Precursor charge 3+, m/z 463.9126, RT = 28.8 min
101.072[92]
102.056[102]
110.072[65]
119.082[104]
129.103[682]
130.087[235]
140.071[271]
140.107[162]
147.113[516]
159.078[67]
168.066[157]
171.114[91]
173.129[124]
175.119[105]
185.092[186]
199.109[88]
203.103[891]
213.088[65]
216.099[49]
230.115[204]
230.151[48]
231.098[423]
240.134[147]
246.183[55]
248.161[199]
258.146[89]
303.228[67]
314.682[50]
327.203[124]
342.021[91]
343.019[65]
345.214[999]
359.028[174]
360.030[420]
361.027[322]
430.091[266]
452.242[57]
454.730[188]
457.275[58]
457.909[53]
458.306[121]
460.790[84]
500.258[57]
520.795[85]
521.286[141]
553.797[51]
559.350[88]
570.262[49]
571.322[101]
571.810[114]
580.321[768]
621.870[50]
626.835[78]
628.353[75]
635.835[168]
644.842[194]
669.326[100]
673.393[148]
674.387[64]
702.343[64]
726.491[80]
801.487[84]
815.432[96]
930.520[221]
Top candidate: TETQEKNTLPTK
Probability correct: 0.99
Molecular formula: C58H100N16O23
Theoretical neutral mass: 1388.7147 Da
Precursor mass error: +0.9 ppm
Source protein: Thymosin beta-10 (TMSB10, P63313)
Protein positions: 21-32
Order taken from the database: T3-Q4, T8-L9
Fragment assignments: Q immonium (101.072) | E immonium (102.056) | y1-H2O (129.103) | y1-NH3 (130.087) | y1 (147.113) | int. PT-CO (171.114) | int. PT (199.109) | a2 (203.103) | b2-H2O (213.088) | int. NT (216.099) | int. TQ (230.115) | y2-H2O (230.151) | b2 (231.098) | int. EK-H2O (240.134) | y2 (248.161) | int. EK (258.146) | y3-H2O (327.203) | y3 (345.214) | int. KNTL (457.275) | precursor-H2O+++ (457.909) | y9-H2O++ (520.795) | y9-NH3++ (521.286) | y5 (559.350) | y10-H2O++ (571.322) | y10-NH3++ (571.810) | y10++ (580.321) | y11-H2O++ (635.835) | y11++ (644.842) | y6 (673.393) | y7 (801.487) | y8 (930.520)

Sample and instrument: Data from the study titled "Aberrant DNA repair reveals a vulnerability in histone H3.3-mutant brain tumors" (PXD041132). Organism: Homo sapiens. Conditions of this sample: strain: U2OS; material: cells (histone gel bands from total extract). The proteins were cleaved with trypsin. Instrument used: Q Exactive HF. Fragmentation used: HCD.